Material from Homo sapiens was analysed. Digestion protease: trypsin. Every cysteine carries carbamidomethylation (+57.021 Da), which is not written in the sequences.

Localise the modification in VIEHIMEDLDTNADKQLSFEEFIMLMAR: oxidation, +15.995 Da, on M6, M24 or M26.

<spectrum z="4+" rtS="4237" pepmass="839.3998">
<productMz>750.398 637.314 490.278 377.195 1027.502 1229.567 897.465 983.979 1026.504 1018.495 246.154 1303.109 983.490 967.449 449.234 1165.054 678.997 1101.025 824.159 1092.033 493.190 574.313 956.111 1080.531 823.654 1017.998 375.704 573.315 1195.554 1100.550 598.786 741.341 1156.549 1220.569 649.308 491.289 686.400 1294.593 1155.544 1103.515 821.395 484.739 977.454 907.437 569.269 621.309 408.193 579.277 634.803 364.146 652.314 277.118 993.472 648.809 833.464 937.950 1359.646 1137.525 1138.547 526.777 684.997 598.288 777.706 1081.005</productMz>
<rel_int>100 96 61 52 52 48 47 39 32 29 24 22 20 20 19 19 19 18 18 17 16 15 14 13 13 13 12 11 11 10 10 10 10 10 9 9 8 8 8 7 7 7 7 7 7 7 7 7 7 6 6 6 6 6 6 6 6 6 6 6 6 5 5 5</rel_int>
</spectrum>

Site: M24. Peptide: VIEHIMEDLDTNADKQLSFEEFIM[Oxidation]LMAR. A modification at M24 accounts for y3 at 377.195, y4 at 490.278 and b25+++ at 993.472, whereas one at M26 does not. Looking at y5 at 637.314, y6 at 750.398 and b21++ at 1229.567, the match is with M24, not with M6.

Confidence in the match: 99%
Assigned peaks: {"y6": 750.398, "y5": 637.314, "y4": 490.278, "y3": 377.195, "b21++": 1229.567, "y7": 897.465, "y8": 1026.504, "b18-NH3++": 1018.495, "y2": 246.154, "b22++": 1303.109, "b17++": 983.490, "b8": 967.449, "y7++": 449.234, "b20++": 1165.054, "b19-NH3++": 1092.033, "internal-SFEE": 493.190, "b9": 1080.531, "b18-H2O++": 1017.998, "y6++": 375.704, "y5-CH4SO": 573.315, "b10": 1195.554, "b13++": 741.341, "b20-NH3++": 1156.549, "b21-H2O++": 1220.569, "b11++ isotope": 649.308, "y6-CH4SO": 686.400, "b22-NH3++": 1294.593, "y9": 1155.544, "y9-H2O++": 569.269, "internal-FIM[Oxidation]": 408.193, "internal-SFE": 364.146, "internal-FE": 277.118, "b25+++": 993.472, "b11++": 648.809, "y7-CH4SO": 833.464, "b23++": 1359.646, "y9-H2O": 1137.525, "b18+++": 684.997, "b10++": 598.288}